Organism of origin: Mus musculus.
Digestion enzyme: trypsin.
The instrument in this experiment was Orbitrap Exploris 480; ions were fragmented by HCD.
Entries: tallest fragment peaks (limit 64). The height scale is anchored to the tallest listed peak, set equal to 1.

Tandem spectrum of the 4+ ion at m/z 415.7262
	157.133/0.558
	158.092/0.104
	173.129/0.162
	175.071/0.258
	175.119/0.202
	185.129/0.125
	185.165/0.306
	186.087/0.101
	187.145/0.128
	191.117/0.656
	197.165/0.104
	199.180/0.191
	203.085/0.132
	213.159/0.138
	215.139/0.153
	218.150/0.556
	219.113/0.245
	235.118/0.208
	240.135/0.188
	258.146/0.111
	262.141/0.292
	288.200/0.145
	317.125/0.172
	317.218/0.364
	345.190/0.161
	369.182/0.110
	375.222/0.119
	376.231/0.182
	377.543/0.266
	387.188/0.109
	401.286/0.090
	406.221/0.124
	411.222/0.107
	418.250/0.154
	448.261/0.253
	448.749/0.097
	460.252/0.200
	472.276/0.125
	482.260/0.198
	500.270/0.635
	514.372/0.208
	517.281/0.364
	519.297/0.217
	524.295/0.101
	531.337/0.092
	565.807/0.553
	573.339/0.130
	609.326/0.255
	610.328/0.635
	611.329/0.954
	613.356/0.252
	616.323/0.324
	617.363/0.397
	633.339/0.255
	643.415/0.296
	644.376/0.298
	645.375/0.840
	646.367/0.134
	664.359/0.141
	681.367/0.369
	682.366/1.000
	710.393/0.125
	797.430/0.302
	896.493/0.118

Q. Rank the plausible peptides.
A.
1) DSLITPHVSHLSTPR [0.99]

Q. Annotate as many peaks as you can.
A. y1-NH3 (158.092); a2 (175.071); y1 (175.119); y9+++ (345.190); y10+++ (377.543); y11+++ (411.222); y8++ (448.749); y4 (460.252); y9++ (517.281); y10++ (565.807); y5 (573.339); b6-H2O (609.326); y11++ (616.323); y12-NH3++ (664.359); y6 (710.393); y7 (797.430); y8 (896.493)
Probable second peptide in the scan: KEELLNAMVAK (3+), giving y2 (218.150); b2 (258.146); y3 (317.218); b3 (387.188); y4 (448.261); b4 (500.270); y5 (519.297); b5 (613.356); y6 (633.339)